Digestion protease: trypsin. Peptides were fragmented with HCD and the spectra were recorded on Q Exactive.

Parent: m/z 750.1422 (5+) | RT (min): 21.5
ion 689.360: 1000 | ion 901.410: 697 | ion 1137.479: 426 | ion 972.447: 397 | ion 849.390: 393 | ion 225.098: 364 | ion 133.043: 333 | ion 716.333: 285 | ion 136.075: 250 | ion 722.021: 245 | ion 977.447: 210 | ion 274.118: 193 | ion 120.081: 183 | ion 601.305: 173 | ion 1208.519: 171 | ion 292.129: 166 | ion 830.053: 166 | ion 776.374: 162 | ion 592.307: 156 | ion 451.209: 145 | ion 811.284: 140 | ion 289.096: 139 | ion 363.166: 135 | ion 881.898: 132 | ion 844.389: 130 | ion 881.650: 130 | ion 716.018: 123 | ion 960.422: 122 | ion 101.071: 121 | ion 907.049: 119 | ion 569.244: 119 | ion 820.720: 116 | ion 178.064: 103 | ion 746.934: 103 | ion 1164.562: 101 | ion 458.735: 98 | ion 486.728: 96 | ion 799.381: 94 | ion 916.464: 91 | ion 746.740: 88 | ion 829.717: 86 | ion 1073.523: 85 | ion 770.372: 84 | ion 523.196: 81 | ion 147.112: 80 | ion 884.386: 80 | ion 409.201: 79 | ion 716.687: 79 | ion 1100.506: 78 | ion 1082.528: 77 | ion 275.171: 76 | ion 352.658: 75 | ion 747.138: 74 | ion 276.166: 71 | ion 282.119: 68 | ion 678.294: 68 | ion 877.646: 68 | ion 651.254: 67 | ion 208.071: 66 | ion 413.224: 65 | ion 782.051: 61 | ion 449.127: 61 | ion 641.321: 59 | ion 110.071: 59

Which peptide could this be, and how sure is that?
SHGPTHSLVIHDVRPEDQGTYC[+57.0215]C[+57.0215]QAGQDSTHTR, 99%

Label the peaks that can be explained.
y8 = 901.410; y9 = 972.447; b2 = 225.098; immonium C(cam) = 133.043; y6 = 716.333; immonium Y = 136.075; b20+++ = 722.021; y5 = 601.305; b22+++ isotope = 830.053; b21+++ = 776.374; y8++ = 451.209; internal C[+57.0215]Q = 289.096; y7 = 844.389; immonium Q = 101.071; precursor-NH3^5 isotope = 746.934; b9++ = 458.735; y9++ = 486.728; b8-H2O = 799.381; b9 = 916.464; precursor-NH3^5 = 746.740; b22+++ = 829.717; b20-H2O++ = 1073.523; y8-NH3 = 884.386; b8++ = 409.201; y10 = 1100.506; b20++ = 1082.528; b7++ = 352.658; precursor-NH3^5 2nd isotope = 747.138; y2 = 276.166; b3 = 282.119; y3 = 413.224; internal C[+57.0215]C[+57.0215]Q = 449.127; b12++ = 641.321; immonium H = 110.071
Likely interfering peptide: GSFAC[+57.0215]QC[+57.0215]PPGYQK (2+, m/z 750.32): y1 = 147.112; y2 = 275.171; b3 = 292.129; b4 = 363.166; b5 = 523.196; y5 = 592.307; b6 = 651.254; y6 = 689.360; b7 = 811.284; y7 = 849.390; y8 = 977.447; y9 = 1137.479; y10 = 1208.519